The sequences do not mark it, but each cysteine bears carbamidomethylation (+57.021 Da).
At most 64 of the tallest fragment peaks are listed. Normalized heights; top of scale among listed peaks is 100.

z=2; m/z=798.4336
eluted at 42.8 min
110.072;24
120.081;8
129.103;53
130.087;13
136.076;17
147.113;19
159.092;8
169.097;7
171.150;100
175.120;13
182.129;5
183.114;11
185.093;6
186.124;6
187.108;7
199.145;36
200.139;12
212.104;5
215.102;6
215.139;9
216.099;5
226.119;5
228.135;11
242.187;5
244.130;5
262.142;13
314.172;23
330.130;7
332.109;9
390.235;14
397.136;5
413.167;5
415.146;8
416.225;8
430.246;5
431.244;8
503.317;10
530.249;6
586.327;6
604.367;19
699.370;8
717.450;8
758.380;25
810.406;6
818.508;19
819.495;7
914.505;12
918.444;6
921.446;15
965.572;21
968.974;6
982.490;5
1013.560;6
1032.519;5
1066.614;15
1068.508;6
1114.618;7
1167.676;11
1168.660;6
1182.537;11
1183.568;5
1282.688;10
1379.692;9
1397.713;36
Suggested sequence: VVDDTTFTITLKDK (confidence 0.99)
Chemical formula: C71H118N16O25 | Monoisotopic mass: 1594.8454 Da | Mass error: +4.5 ppm | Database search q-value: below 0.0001 | Neutral mass: 1594.853 Da | Residues whose order the peaks leave open: none
What each peak is:
110.072;24 ?
120.081;8 F immonium
129.103;53 y(1)-H2O
130.087;13 y(1)-NH3
136.076;17 ?
147.113;19 y(1)
159.092;8 ?
169.097;7 ?
171.150;100 a(2)
175.120;13 ?
182.129;5 ?
183.114;11 ?
185.093;6 ?
186.124;6 ?
187.108;7 internal-VD-CO
199.145;36 b(2)
200.139;12 ?
212.104;5 ?
215.102;6 internal-VD
215.139;9 internal-TI
216.099;5 ?
226.119;5 ?
228.135;11 ?
242.187;5 internal-LK
244.130;5 y(2)-H2O
262.142;13 y(2)
314.172;23 b(3)
330.130;7 internal-VDD
332.109;9 internal-DDT
390.235;14 y(3)
397.136;5 ?
413.167;5 ?
415.146;8 ?
416.225;8 ?
430.246;5 ?
431.244;8 ?
503.317;10 y(4)
530.249;6 b(5)
586.327;6 ?
604.367;19 y(5)
699.370;8 y(12)++
717.450;8 y(6)
758.380;25 ?
810.406;6 ?
818.508;19 y(7)
819.495;7 ?
914.505;12 ?
918.444;6 ?
921.446;15 ?
965.572;21 y(8)
968.974;6 ?
982.490;5 ?
1013.560;6 ?
1032.519;5 ?
1066.614;15 y(9)
1068.508;6 ?
1114.618;7 ?
1167.676;11 y(10)
1168.660;6 ?
1182.537;11 ?
1183.568;5 ?
1282.688;10 y(11)
1379.692;9 y(12)-H2O
1397.713;36 y(12)

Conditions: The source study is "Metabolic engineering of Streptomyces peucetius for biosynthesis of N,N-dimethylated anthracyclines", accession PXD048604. Sample source (organism): Streptomyces peucetius subsp. caesius. Protease: trypsin. For these measurements the instrument was Q Exactive HF and fragmentation was done by HCD.